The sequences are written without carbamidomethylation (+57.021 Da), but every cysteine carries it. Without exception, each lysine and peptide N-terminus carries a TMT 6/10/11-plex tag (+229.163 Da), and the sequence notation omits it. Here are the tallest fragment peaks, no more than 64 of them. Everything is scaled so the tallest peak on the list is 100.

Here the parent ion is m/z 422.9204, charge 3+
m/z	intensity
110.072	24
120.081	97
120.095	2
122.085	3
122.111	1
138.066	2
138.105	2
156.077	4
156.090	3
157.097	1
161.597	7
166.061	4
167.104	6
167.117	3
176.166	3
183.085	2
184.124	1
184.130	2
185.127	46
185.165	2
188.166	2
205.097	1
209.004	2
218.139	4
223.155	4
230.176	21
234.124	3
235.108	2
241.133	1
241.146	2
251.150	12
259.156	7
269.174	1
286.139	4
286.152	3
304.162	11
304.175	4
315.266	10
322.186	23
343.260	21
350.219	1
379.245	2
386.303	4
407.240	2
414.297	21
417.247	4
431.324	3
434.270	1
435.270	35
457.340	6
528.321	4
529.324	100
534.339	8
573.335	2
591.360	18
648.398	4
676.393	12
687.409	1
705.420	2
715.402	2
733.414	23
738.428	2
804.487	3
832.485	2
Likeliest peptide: ELGFGSAK (weak, 55%)
Matched peaks: b3 529.32, imm(F) 120.08, b5 733.41, y4 591.36, b4 676.39, y3 534.34, parent-NH3^3 417.25, y5 738.43, b5-H2O 715.40, int. GF 205.10

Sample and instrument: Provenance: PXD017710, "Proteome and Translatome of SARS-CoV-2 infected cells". Organism of origin: Homo sapiens. Digestion: trypsin. Fragment spectra were generated by HCD and measured on Q Exactive HF.